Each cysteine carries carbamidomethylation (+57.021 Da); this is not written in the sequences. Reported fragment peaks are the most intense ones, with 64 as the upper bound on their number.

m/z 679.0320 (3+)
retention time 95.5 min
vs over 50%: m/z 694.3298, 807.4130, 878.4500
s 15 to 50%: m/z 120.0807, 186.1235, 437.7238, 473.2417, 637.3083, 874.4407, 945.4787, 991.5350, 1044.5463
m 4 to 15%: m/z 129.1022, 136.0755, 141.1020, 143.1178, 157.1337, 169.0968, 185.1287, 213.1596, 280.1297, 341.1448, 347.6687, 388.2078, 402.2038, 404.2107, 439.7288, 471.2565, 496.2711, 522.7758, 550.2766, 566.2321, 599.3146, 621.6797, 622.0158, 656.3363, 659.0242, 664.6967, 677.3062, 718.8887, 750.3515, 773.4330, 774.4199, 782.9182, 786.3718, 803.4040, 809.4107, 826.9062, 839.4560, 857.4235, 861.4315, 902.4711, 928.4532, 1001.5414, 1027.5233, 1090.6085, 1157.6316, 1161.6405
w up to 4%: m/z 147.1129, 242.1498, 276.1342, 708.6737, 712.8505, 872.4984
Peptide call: NLYAANGIGAVLAHKGYFR
Match probability: 90%
Alternative assignments: nothing close
Modifications: none
Calculated monoisotopic mass: 2034.0799 Da
Intensity explained: 48%
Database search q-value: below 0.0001
Order not shown by the fragments: N1-G9, H14-R19
Fragment assignments: 807.4130: y6+; 404.2107: y6++; 878.4500: y7+; 439.7288: y7++; 991.5350: y8+; 496.2711: y8++; 1090.6085: y9+; 1161.6405: y10+; 874.4407: b9+; 945.4787: b10+; 1044.5463: b11+; 1157.6316: b12+; 861.4315: y7-NH3+; 857.4235: b9-NH3+; 928.4532: b10-NH3+; 1027.5233: b11-NH3+; 186.1235: int KG; 213.1596: int VL; 120.0807: imm F; 136.0755: imm Y

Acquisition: Protease for the digest: trypsin. The mass spectrometer used was Orbitrap Exploris 480, with HCD as the fragmentation method.